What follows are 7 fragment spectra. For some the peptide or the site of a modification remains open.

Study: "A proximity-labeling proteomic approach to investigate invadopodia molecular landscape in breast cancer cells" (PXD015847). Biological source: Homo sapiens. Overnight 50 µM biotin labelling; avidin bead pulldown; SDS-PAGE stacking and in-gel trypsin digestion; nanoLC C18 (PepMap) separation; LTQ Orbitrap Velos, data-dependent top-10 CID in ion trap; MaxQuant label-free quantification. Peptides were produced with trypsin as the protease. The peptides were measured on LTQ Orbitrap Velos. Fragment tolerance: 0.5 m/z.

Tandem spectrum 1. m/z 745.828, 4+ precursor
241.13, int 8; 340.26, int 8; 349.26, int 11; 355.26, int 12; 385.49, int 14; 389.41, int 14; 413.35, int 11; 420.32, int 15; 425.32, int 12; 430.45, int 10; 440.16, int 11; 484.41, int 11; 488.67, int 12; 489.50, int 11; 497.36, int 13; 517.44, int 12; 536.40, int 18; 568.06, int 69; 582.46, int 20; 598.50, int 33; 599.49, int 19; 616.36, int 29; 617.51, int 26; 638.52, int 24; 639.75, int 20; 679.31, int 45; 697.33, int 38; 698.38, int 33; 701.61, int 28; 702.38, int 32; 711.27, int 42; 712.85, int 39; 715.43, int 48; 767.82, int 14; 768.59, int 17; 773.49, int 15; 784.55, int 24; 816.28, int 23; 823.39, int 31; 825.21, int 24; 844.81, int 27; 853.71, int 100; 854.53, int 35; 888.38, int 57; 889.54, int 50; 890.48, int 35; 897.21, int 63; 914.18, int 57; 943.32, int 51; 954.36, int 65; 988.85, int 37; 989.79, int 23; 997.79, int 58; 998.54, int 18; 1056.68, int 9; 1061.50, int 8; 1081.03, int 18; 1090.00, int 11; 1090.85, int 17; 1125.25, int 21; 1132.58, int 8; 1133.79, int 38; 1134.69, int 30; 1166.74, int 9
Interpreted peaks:
mz,ion
420.32,y3
568.06,y9^2
825.21,y14^2
853.71,y15^2
897.21,y16^2
598.50,y16^3
954.36,y17^2
997.79,y18^2
1061.50,y19^2
1090.00,y20^2
1133.79,y21^2
914.18,y26^3
616.36,b7
715.43,b8
638.52,b14^2
497.36,b6-H2O
1081.03,b23^2 or y20-H2O^2
Sequences that fit:
* GPSGTDTVSGQSNSGNNGNN[Deamidated]GKEREDSWK [0.80]
* GPSGTDTVSGQSNSGNN[Deamidated]GNNGKEREDSWK [0.05]
* GPSGTDTVSGQSNSGNNGN[Deamidated]NGKEREDSWK [0.05]
From protein: Trinucleotide repeat-containing gene 6B protein (TNRC6B, Q9UPQ9)

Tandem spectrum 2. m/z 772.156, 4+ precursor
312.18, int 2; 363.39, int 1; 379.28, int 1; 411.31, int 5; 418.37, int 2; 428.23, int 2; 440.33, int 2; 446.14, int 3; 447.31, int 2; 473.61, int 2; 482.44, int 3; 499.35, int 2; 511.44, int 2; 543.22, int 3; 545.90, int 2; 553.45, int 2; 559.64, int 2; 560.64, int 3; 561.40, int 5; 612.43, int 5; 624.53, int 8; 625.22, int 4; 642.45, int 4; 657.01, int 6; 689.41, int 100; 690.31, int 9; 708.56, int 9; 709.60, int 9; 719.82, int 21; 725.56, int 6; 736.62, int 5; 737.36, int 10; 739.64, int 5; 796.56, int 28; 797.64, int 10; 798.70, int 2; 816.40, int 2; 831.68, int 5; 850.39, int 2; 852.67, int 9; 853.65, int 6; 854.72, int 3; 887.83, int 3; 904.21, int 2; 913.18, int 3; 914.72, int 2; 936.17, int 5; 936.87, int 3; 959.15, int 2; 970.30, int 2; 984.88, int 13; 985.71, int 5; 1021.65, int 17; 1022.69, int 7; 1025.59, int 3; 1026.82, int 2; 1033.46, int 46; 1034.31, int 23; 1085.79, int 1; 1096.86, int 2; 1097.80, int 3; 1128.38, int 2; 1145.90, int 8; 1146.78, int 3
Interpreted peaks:
mz,ion
642.45,y13^2
887.83,y17^2
936.17,y18^2
984.88,y19^2
1033.46,y20^2
689.41,y20^3
1145.90,y22^2
612.43,b6
725.56,b7
796.56,b8
1021.65,b10
852.67,y10-H2O
708.56,b7-NH3
797.64,b8 M+1
1022.69,b10 M+1
Sequences that fit:
* [Formyl]-RGAEGILAPQPPPPQQHQERPGAAAIGSAR [0.30]

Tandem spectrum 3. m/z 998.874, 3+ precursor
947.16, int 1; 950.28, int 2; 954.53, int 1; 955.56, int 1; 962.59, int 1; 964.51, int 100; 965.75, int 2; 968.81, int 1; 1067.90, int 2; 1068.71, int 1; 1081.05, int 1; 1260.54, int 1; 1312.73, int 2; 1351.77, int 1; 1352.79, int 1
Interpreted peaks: none made
Sequences that fit: no reliable match

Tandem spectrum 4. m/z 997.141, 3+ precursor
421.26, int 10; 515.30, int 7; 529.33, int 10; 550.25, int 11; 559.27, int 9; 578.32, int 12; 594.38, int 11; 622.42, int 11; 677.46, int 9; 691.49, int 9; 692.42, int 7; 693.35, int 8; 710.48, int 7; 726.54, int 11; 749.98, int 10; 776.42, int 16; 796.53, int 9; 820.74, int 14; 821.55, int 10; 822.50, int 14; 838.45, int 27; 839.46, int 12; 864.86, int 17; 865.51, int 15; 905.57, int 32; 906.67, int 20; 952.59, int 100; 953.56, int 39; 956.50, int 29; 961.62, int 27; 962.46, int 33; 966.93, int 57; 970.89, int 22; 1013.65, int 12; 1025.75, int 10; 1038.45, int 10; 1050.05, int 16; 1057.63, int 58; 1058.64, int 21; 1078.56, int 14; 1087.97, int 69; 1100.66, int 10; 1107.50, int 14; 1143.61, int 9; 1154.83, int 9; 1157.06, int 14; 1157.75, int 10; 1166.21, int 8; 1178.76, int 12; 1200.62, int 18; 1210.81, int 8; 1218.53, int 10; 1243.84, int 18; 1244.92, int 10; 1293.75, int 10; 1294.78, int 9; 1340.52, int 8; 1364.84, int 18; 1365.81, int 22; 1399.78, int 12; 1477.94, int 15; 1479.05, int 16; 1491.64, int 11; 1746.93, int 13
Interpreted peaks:
mz,ion
677.46,y6
776.42,y7
1057.63,y10
529.33,y10^2
1243.84,y11
622.42,y11^2
749.98,y14^2
956.50,y18^2
1013.65,y19^2
1078.56,b11
1491.64,b15
838.45,b17^2
1746.93,b18
966.93,b19^2
1107.50,b22^2
1157.06,b23^2
1364.84,b27^2
1178.76,y22-H2O^2
1058.64,y10 M+1
1244.92,y11 M+1
Sequences that fit:
* IGPGSGFSNFNPNSN[Deamidated]PSAWPALVQEGTSR [0.50]
* IGPGSGFSNFNPN[Deamidated]SNPSAWPALVQEGTSR [0.40]
From protein: Trinucleotide repeat-containing gene 6B protein (TNRC6B, Q9UPQ9)

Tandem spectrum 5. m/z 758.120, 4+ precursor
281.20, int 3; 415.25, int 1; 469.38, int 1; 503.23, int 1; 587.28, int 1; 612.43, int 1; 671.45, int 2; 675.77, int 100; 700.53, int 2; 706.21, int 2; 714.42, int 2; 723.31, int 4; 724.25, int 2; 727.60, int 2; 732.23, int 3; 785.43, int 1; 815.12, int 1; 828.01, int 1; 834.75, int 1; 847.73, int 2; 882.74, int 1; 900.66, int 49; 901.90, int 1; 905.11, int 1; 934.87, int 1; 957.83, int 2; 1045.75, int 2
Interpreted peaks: none made
Sequences that fit: none found

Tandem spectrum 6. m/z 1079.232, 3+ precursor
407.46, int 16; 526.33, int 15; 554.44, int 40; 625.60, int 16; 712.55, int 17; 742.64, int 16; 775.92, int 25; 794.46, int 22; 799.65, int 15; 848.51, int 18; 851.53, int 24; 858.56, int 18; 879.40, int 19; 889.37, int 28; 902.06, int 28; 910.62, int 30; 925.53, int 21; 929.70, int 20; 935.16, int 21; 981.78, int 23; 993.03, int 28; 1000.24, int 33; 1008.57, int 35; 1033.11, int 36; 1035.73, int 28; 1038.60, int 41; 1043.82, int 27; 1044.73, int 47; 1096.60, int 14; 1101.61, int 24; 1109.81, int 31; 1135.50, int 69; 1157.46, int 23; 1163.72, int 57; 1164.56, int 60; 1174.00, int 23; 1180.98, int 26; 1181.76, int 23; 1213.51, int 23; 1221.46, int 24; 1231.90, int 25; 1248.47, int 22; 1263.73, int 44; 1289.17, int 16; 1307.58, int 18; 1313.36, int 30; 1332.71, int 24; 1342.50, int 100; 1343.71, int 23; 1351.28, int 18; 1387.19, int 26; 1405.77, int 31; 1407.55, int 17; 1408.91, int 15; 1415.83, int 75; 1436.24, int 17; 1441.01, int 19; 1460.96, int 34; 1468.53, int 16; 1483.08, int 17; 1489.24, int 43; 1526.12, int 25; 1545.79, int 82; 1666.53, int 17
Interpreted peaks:
mz,ion
407.46,y3
554.44,y4
910.62,y7
981.78,y8
1109.81,y9
1180.98,y10
1441.01,y12
712.55,b6
799.65,b7
1163.72,b22^2
1489.24,b27^2
Sequences that fit:
* [Carbamidomethyl]-EPTVDISPDTVGTLSLIM[Oxidation]LAQAQEVFFLK [0.25]
* EPTVD[Carbamidomethyl]ISPDTVGTLSLIM[Oxidation]LAQAQEVFFLK [0.05]
* E[Carbamidomethyl]PTVDISPDTVGTLSLIM[Oxidation]LAQAQEVFFLK [0.05]

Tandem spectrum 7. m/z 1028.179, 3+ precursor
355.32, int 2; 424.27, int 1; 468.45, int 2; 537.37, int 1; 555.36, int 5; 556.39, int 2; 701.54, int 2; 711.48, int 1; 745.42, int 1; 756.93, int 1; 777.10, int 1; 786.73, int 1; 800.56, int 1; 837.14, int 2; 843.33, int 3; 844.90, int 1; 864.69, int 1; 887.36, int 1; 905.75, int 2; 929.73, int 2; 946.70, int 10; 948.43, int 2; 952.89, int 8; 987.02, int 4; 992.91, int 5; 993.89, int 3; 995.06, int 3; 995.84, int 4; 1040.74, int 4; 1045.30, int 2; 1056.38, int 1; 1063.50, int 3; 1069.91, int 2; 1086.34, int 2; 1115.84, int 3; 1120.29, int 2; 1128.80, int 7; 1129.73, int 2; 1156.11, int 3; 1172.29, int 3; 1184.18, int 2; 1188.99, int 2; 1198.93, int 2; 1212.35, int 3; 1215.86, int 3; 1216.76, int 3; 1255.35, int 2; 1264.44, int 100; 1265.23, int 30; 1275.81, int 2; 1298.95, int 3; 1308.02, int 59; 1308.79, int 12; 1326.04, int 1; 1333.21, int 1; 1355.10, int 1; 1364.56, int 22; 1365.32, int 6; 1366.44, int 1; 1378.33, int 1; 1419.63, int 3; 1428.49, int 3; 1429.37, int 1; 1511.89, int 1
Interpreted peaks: none made
Sequences that fit: not identified